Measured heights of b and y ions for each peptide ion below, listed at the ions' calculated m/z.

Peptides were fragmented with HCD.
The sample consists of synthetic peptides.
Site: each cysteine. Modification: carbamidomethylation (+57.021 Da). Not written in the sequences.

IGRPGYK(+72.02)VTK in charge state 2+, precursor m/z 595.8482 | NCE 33
[147.113,639] "y1"
[171.113,50] "b2"
[248.160,999] "y2"
[327.214,435] "b3"
[347.229,230] "y3"
[422.737,869] "b7^2"
[432.745,78] "y7^2"
[472.272,167] "b8^2"
[481.288,42] "b5"
[510.795,44] "y8^2"
[522.795,233] "b9^2"
[539.306,104] "y9^2"
[547.345,98] "y4"
[644.352,245] "b6"
[710.408,17] "y5"
[767.430,41] "y6"
[844.468,910] "b7"
[864.483,514] "y7"
[943.536,924] "b8"
[1020.584,14] "y8"
[1044.584,451] "b9"
[1077.605,62] "y9"

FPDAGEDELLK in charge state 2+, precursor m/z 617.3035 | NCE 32
[147.113,375] "y1"
[245.128,136] "b2"
[260.197,201] "y2"
[360.155,87] "b3"
[373.281,36] "y3"
[431.193,82] "b4"
[488.214,12] "b5"
[502.324,61] "y4"
[543.769,999] "y10^2"
[732.284,23] "b7"
[746.393,37] "y6"
[803.415,316] "y7"
[861.326,55] "b8"
[874.452,463] "y8"
[974.410,9] "b9"
[989.479,638] "y9"
[1086.531,184] "y10"

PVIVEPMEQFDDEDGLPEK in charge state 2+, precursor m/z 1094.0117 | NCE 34
[147.113,86] "y1"
[197.128,999] "b2"
[276.155,44] "y2"
[310.213,563] "b3"
[373.208,468] "y3"
[409.281,148] "b4"
[538.324,111] "b5"
[543.314,136] "y5"
[658.341,59] "y6"
[787.383,56] "y7"
[902.410,68] "y8"
[1017.437,37] "y9"
[1164.505,37] "y10"
[1421.607,34] "y12"
[1649.700,225] "y14"
[1778.743,35] "y15"

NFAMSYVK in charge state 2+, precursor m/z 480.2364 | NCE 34
[147.113,466] "y1"
[246.181,399] "y2"
[262.119,262] "b2"
[333.156,163] "b3"
[409.245,198] "y3"
[496.277,556] "y4"
[627.317,753] "y5"
[698.354,999] "y6"
[845.423,97] "y7"

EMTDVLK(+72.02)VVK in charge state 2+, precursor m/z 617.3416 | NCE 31
[147.113,867] "y1"
[246.181,278] "y2"
[261.090,247] "b2"
[345.250,448] "y3"
[362.138,46] "b3"
[379.263,34] "y6^2"
[445.220,121] "b7^2"
[477.165,44] "b4"
[487.300,21] "y8^2"
[545.366,469] "y4"
[658.450,999] "y5"
[757.518,387] "y6"
[872.545,579] "y7"
[973.593,861] "y8"
[1104.633,29] "y9"

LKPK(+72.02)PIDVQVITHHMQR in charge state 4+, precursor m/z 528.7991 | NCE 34
[175.119,354] "y1"
[242.186,241] "b2"
[270.181,999] "b4^2"
[286.142,143] "y4^2"
[303.178,131] "y2"
[318.708,46] "b5^2"
[339.239,59] "b3"
[354.672,225] "y5^2"
[405.195,367] "y6^2"
[432.763,94] "b7^2"
[434.218,325] "y3"
[461.737,436] "y7^2"
[482.297,34] "b8^2"
[511.272,650] "y8^2"
[539.355,216] "b4"
[571.277,691] "y4"
[575.301,262] "y9^2"
[624.337,258] "y15^3"
[624.835,137] "y10^2"
[636.408,42] "b5"
[682.349,255] "y11^2"
[708.336,436] "y5"
[738.891,72] "y12^2"
[787.417,352] "y13^2"
[809.384,732] "y6"
[864.519,421] "b7"
[922.468,457] "y7"
[963.587,73] "b8"
[1021.536,203] "y8"
[1149.595,64] "y9"